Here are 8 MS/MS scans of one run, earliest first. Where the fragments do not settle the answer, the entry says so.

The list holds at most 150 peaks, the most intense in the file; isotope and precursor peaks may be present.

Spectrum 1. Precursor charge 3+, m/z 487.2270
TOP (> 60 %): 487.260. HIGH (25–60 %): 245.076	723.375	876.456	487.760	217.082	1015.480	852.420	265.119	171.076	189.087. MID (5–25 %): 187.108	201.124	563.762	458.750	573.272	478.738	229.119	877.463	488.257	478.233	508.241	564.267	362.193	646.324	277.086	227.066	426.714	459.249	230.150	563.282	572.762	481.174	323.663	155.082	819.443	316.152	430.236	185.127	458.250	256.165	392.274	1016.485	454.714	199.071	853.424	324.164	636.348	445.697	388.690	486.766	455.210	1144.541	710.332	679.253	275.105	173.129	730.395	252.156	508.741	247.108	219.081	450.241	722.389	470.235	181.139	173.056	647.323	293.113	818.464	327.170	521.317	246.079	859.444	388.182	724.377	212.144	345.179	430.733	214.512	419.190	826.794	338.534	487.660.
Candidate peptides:
1. TDVEYESDEK[+8.0142]AR[+10.0083] - very strong, 99%
Modifications: a heavy SILAC label on K10 and a heavy SILAC label on R12 | Taxon: Homo sapiens
Marked peaks: 185.127 y1, 189.087 a2, 199.071 b2-H2O, 217.082 b2, 252.156 y4-H2O++, 256.165 y2, 316.152 b3, 362.193 y6++, 392.274 y3, 426.714 y7++, 508.241 y8++, 508.741 y8++ M+1, 521.317 y4, 563.762 y9-H2O++, 564.267 y9-H2O++ M+1, 572.762 y9++, 636.348 y5, 723.375 y6, 724.377 y6 M+1, 852.420 y7, 853.424 y7 M+1, 1015.480 y8, 1016.485 y8 M+1, 1144.541 y9

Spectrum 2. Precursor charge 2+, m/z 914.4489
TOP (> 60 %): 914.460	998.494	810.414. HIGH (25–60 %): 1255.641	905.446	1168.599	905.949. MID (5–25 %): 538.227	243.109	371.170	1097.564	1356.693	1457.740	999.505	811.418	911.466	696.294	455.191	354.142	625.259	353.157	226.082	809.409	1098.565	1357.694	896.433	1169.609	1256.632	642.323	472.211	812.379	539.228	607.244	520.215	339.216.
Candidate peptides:
1. QNQTTSAVSTPASSETSK[+4.0251] - very strong, 99%
Modifications: a SILAC label on K18 | Taxon: Homo sapiens
Marked peaks: 226.082 b2-NH3, 243.109 b2, 339.216 y3, 353.157 b3-H2O, 354.142 b3-NH3, 371.170 b3, 455.191 b4-NH3, 472.211 b4, 642.323 y6, 810.414 y8, 811.418 y8 M+1, 812.379 b8-H2O, 905.446 p-H2O++, 905.949 p-H2O++ M+1, 911.466 y9, 998.494 y10, 999.505 y10 M+1, 1097.564 y11, 1098.565 y11 M+1, 1168.599 y12, 1169.609 y12 M+1, 1255.641 y13, 1356.693 y14, 1357.694 y14 M+1, 1457.740 y15

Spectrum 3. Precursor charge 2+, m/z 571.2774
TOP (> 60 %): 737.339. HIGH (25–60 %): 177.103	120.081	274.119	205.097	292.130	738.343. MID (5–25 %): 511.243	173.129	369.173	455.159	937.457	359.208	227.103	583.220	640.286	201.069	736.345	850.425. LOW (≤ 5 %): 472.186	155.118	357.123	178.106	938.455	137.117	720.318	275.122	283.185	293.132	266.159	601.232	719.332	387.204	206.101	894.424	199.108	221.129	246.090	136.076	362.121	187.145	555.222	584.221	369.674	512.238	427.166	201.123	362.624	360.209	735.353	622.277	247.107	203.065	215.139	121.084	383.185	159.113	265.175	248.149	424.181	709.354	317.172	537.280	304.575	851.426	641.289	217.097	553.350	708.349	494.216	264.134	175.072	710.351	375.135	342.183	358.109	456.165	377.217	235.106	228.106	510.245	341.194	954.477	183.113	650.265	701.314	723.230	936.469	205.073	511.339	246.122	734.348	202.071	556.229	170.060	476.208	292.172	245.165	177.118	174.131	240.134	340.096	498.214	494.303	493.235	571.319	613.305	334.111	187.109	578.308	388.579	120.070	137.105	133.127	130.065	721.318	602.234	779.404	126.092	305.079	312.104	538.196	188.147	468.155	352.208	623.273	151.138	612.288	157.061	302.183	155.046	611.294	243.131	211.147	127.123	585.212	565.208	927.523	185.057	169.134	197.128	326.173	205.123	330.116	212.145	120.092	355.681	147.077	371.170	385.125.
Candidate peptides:
1. GFSIPEC[+125.0477]QK[+8.0142] - strong, 90%
Taxon: Homo sapiens
Marked peaks: 120.081 F immonium, 121.084 F immonium M+1, 137.117 y1-H2O, 173.129 int SI-CO, 174.131 int SI-CO M+1, 177.103 a2, 178.106 a2 M+1, 183.113 int SI-H2O, 199.108 int PE-CO, 201.123 int SI, 205.097 b2, 206.101 b2 M+1, 217.097 int FS-H2O, 227.103 int PE, 228.106 int PE M+1, 235.106 int FS, 264.134 a3, 265.175 y2-H2O, 266.159 y2-NH3, 274.119 b3-H2O, 275.122 b3-H2O M+1, 283.185 y2, 292.130 b3, 293.132 b3 M+1, 340.096 int EC[+125.0477]-H2O, 357.123 int C[+125.0477]Q, 358.109 int EC[+125.0477], 369.173 y5++, 369.674 y5++ M+1, 387.204 b4-H2O, 455.159 int PEC[+125.0477], 456.165 int PEC[+125.0477] M+1, 493.235 y3-H2O, 494.216 y3-NH3, 511.243 y3, 583.220 int PEC[+125.0477]Q, 584.221 int PEC[+125.0477]Q M+1, 613.305 b6-H2O, 622.277 y4-H2O, 640.286 y4, 641.289 y4 M+1, 719.332 y5-H2O, 720.318 y5-NH3, 721.318 y5-NH3 M+1, 737.339 y5, 738.343 y5 M+1, 850.425 y6, 851.426 y6 M+1, 937.457 y7, 938.455 y7 M+1

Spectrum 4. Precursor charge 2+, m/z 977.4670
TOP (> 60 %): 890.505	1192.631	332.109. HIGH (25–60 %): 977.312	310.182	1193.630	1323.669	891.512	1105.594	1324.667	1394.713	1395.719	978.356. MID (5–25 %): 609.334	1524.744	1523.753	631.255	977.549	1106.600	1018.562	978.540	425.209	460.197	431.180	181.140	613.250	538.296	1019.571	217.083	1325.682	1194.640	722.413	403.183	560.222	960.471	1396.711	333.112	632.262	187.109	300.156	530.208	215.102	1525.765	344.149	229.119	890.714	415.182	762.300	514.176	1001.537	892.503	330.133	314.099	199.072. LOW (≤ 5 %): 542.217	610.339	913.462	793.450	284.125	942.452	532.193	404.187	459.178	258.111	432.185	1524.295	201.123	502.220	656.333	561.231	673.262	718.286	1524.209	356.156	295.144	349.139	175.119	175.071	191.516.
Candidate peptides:
1. TDDVEAMSSQPALALDER[+6.0201] - very strong, 99%
Modifications: a heavy SILAC label on R18 | Taxon: Homo sapiens
Marked peaks: 175.071 int SS, 181.140 y1, 187.109 int DV-CO, 199.072 b2-H2O, 201.123 int VE-CO, 215.102 int DV, 217.083 b2, 229.119 int VE, 300.156 int VEA, 310.182 y2, 314.099 b3-H2O, 330.133 int DDV, 332.109 b3, 333.112 b3 M+1, 344.149 int DVE, 403.183 a4, 404.187 a4 M+1, 415.182 int DVEA, 425.209 y3, 431.180 b4, 432.185 b4 M+1, 538.296 y4, 542.217 b5-H2O, 560.222 b5, 609.334 y5, 610.339 y5 M+1, 613.250 b6-H2O, 631.255 b6, 632.262 b6 M+1, 722.413 y6, 762.300 b7, 793.450 y7, 890.505 y8, 891.512 y8 M+1, 1001.537 y9-NH3, 1018.562 y9, 1019.571 y9 M+1, 1105.594 y10, 1106.600 y10 M+1, 1192.631 y11, 1193.630 y11 M+1, 1194.640 y11 M+2, 1323.669 y12, 1324.667 y12 M+1, 1325.682 y12 M+2, 1394.713 y13, 1395.719 y13 M+1, 1396.711 y13 M+2, 1523.753 y14, 1524.744 y14 M+1

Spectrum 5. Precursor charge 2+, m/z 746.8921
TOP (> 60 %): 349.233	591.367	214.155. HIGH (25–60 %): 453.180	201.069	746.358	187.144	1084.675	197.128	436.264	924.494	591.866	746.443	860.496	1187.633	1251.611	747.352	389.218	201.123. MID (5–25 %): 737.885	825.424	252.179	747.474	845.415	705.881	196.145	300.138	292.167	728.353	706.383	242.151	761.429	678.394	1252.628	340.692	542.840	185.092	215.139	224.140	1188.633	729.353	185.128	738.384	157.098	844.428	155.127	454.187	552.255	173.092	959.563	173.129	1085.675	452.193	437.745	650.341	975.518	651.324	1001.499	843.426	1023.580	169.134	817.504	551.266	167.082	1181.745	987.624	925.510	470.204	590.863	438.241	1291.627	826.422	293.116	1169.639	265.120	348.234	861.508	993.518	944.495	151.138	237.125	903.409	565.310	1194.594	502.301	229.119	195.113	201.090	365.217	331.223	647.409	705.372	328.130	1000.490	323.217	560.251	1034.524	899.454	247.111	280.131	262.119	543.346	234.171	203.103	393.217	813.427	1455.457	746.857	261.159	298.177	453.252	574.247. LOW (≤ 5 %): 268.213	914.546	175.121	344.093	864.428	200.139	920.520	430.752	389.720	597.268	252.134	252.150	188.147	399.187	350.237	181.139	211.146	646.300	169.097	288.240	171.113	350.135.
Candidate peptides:
1. QIC[+125.0477]VVM[+15.9949]LESPPK[+8.0142] - strong, 90%
Marked peaks: 155.127 y1, 214.155 a2, 224.140 b2-H2O, 234.171 y2-H2O, 242.151 b2, 252.179 y2, 331.223 y3-H2O, 349.233 y3, 350.237 y3 M+1, 436.264 y4, 452.193 b3-H2O, 453.180 b3-NH3, 454.187 b3-NH3 M+1, 470.204 b3, 551.266 b4-H2O, 552.255 b4-NH3, 565.310 y5, 650.341 b5-H2O, 651.324 b5-NH3, 678.394 y6, 737.885 p-H2O++, 738.384 p-H2O++ M+1, 761.429 y7-CH4SO, 825.424 y7, 826.422 y7 M+1, 860.496 y8-CH4SO, 924.494 y8, 959.563 y9-CH4SO, 1023.580 y9, 1251.611 y10

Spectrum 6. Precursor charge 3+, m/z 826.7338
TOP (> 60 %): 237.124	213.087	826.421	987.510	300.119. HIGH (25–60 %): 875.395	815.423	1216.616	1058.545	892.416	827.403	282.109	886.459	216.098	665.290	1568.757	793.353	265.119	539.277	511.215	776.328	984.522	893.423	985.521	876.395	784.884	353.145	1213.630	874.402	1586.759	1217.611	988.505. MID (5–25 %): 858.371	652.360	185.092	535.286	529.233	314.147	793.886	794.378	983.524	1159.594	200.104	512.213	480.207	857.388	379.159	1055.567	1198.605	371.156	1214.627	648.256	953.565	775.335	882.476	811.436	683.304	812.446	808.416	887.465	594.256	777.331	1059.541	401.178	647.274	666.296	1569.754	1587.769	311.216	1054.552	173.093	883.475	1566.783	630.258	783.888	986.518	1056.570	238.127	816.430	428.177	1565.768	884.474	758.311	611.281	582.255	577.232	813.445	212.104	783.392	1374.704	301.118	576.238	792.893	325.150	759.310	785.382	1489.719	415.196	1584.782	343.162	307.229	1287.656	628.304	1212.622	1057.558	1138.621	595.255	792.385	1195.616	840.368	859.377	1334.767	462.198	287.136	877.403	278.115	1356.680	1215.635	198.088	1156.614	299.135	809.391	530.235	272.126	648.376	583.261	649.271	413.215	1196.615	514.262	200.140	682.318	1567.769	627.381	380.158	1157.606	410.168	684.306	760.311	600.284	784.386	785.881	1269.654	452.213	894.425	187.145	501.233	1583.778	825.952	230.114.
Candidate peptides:
1. TYNTNAQVPDSAGTATAYLC[+125.0477]GVK[+8.0142] - strong, 90%
Taxon: Homo sapiens
Marked peaks: 173.093 int TA, 185.092 int PD-CO, 198.088 int NT-H2O, 200.104 int AQ, 212.104 int AGT-H2O, 213.087 int PD, 216.098 int NT, 230.114 int AGT, 237.124 a2, 238.127 a2 M+1, 265.119 b2, 278.115 int YN, 282.109 int PDS-H2O, 287.136 int TNA, 300.119 int PDS, 311.216 y3, 314.147 int NAQ, 371.156 int PDSA, 379.159 b3, 380.158 b3 M+1, 401.178 int NTNA, 413.215 int NAQV, 415.196 int TNAQ, 428.177 int PDSAG, 452.213 a4, 462.198 b4-H2O, 480.207 b4, 539.277 y4, 576.238 b5-H2O, 577.232 b5-NH3, 594.256 b5, 595.255 b5 M+1, 647.274 b6-H2O, 648.256 b6-NH3, 652.360 y5, 665.290 b6, 666.296 b6 M+1, 775.335 b7-H2O, 776.328 b7-NH3, 777.331 b7-NH3 M+1, 784.884 y15-H2O++, 785.382 y15-H2O++ M+1, 785.881 y15-H2O++ M+2, 793.353 b7, 793.886 y15++, 815.423 y6, 816.430 y6 M+1, 874.402 b8-H2O, 875.395 b8-NH3, 876.395 b8-NH3 M+1, 877.403 b8-NH3 M+2, 886.459 y7, 887.465 y7 M+1, 892.416 b8, 893.423 b8 M+1, 894.425 b8 M+2, 987.510 y8, 988.505 y8 M+1, 1058.545 y9, 1059.541 y9 M+1, 1159.594 y10, 1198.605 y11-H2O, 1216.616 y11, 1217.611 y11 M+1, 1269.654 y12-H2O, 1287.656 y12, 1356.680 y13-H2O, 1374.704 y13, 1489.719 y14, 1568.757 y15-H2O, 1569.754 y15-H2O M+1, 1586.759 y15, 1587.769 y15 M+1

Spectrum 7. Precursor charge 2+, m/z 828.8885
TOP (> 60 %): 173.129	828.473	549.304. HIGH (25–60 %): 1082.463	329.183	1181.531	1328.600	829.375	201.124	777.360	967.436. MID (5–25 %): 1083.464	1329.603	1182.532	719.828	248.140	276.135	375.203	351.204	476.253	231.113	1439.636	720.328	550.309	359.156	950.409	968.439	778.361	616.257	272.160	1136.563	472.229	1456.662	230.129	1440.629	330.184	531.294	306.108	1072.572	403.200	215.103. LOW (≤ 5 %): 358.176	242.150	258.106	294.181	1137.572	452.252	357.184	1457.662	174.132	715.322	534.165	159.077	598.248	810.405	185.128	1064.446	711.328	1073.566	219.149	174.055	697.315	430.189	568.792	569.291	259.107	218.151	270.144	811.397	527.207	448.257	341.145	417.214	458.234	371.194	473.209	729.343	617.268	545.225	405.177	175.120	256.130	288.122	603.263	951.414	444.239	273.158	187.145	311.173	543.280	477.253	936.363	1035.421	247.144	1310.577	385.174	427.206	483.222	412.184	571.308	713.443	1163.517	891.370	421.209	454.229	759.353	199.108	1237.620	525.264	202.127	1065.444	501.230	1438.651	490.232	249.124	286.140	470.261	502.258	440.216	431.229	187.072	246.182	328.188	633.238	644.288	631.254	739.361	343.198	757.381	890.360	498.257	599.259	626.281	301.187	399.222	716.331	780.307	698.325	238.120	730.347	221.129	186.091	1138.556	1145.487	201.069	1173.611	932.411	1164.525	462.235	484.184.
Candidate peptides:
1. SIQFVDW[+3.9949]C[+125.0477]PTGFK - weak, 40%
Marked peaks: 159.077 int TG, 173.129 a2, 174.132 a2 M+1, 199.108 int PT, 201.124 b2, 202.127 b2 M+1, 215.103 int VD, 219.149 int FV-CO, 238.120 int PTG-H2O, 242.150 int IQ, 247.144 int FV, 248.140 int QF-CO, 256.130 int PTG, 276.135 int QF, 294.181 y2, 301.187 a3, 306.108 int DW[+3.9949], 311.173 b3-H2O, 329.183 b3, 330.184 b3 M+1, 351.204 y3, 375.203 int QFV, 403.200 int PTGF, 405.177 int VDW[+3.9949], 448.257 a4, 452.252 y4, 476.253 b4, 477.253 b4 M+1, 484.184 int C[+125.0477]PTG, 490.232 int QFVD, 531.294 y5-H2O, 534.165 int DW[+3.9949]C[+125.0477], 549.304 y5, 550.309 y5 M+1, 633.238 int VDW[+3.9949]C[+125.0477], 719.828 y11-H2O++, 720.328 y11-H2O++ M+1, 759.353 y6-H2O, 777.360 y6, 778.361 y6 M+1, 950.409 y7-NH3, 951.414 y7-NH3 M+1, 967.436 y7, 968.439 y7 M+1, 1064.446 y8-H2O, 1065.444 y8-H2O M+1, 1082.463 y8, 1083.464 y8 M+1, 1163.517 y9-H2O, 1164.525 y9-H2O M+1, 1181.531 y9, 1182.532 y9 M+1, 1328.600 y10, 1329.603 y10 M+1, 1438.651 y11-H2O, 1439.636 y11-NH3, 1440.629 y11-NH3 M+1, 1456.662 y11, 1457.662 y11 M+1

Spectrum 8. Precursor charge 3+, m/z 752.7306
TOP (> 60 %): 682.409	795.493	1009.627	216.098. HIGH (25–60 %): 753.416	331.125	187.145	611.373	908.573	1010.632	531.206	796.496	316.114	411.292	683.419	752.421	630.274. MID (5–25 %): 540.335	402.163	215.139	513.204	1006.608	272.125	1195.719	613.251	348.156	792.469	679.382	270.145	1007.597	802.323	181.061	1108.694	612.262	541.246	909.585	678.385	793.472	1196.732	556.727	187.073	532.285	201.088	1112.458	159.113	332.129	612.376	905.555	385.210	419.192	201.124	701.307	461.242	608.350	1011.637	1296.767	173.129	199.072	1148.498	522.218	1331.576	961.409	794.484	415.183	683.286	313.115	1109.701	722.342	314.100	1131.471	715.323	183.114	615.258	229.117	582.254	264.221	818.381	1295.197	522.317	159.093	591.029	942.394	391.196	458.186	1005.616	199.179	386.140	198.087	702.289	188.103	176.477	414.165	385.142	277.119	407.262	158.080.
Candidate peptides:
1. SQDAEVGDGTTSVTLLAAEFLK[+4.0251] - strong, 90%
Modifications: a SILAC label on K22 | Taxon: Homo sapiens
Marked peaks: 173.129 int VT-CO, 183.114 int VT-H2O, 187.073 int DA, 187.145 int TL-CO, 188.103 a2, 198.087 b2-H2O, 199.072 b2-NH3, 201.088 int AE, 201.124 int VT, 215.139 int TL, 216.098 b2, 229.117 int EV, 264.221 y2, 272.125 int VGD, 277.119 int EF, 313.115 b3-H2O, 314.100 b3-NH3, 316.114 int DAE, 331.125 b3, 332.129 b3 M+1, 348.156 int AEF, 385.210 int LAAE, 402.163 b4, 411.292 y3, 415.183 int DAEV, 419.192 int AAEF, 461.242 int AEFL, 531.206 b5, 540.335 y4, 611.373 y5, 612.262 b6-H2O, 612.376 y5 M+1, 613.251 b6-NH3, 630.274 b6, 682.409 y6, 683.419 y6 M+1, 795.493 y7, 796.496 y7 M+1, 802.323 b8, 908.573 y8, 1009.627 y9, 1010.632 y9 M+1, 1011.637 y9 M+2, 1108.694 y10, 1109.701 y10 M+1, 1195.719 y11, 1196.732 y11 M+1, 1296.767 y12

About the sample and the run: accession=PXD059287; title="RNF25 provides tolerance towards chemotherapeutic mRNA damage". The sample was sourced from Homo sapiens. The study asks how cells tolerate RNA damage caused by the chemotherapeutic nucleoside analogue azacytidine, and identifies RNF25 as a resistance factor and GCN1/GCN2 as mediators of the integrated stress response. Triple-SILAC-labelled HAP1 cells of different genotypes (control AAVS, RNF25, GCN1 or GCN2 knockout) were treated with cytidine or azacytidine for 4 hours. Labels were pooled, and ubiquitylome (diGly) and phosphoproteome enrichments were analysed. Recorded for this sample: strain: HAP1; material: cells; dose: 5 µM; time: 4 hours; extract: diGly (ubiquitin remnant) peptide enrichment. Protease: trypsin. The instrument was Q Exactive Plus, and the fragmentation method was HCD.